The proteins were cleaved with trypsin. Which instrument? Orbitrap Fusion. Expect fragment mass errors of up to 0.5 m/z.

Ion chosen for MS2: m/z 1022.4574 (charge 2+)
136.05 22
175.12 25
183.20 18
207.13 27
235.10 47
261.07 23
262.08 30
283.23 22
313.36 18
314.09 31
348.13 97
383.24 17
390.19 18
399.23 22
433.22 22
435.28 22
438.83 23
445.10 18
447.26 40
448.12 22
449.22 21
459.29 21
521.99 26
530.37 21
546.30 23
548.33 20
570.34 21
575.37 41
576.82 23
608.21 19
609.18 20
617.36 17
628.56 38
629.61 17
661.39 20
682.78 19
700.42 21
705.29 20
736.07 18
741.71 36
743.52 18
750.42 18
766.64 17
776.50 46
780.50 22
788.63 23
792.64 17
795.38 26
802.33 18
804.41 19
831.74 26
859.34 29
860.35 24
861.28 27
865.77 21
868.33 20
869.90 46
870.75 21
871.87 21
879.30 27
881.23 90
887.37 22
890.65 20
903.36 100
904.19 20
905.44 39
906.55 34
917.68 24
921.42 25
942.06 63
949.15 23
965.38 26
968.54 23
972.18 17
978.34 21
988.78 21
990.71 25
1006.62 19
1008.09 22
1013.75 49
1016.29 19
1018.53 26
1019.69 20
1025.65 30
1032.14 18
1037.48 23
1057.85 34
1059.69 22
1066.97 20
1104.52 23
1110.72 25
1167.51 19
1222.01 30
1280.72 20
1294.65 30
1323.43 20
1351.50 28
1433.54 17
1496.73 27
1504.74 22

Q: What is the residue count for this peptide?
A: Residue count: 18.

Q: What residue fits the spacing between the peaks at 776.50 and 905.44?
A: The spacing comes out at 128.94. That corresponds to glutamate (E), residue mass 129.04.

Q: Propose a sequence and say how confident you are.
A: {"AYIEASEDM[Oxidation]LEDDVVSNK": "99%"}

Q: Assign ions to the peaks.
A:
- y3 or b3, 348.13
- prec-H2O++, 1013.75
- b2, 235.10
- y7, 776.50
- y4, 447.26
- y8, 905.44
- a2, 207.13
- b8, 879.30
- y13, 1496.73
- b8-H2O, 861.28
- y9, 1018.53
- y2, 261.07
- y5, 546.30
- immonium Y, 136.05
- y8-H2O, 887.37
- b5-H2O, 530.37
- b4-H2O, 459.29
- y11, 1280.72
- y6, 661.39
- b5, 548.33
- y12++, 705.29
- y9 M+1, 1019.69
- b6-H2O, 617.36

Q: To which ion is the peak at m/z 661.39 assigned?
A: m/z 661.39 is due to y6, that is, the last 6 residues (DVVSNK), charge 1+.

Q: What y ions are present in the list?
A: y2, y4, y5, y6, y7, y8, y9, y11, y12 and y13.

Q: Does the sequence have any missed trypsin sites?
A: No missed cleavages.

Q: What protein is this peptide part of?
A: Methylthioribose-1-phosphate isomerase (At2g05830, Q9ZUG4), residues 130 to 147; number of other genes with the same peptide: 2.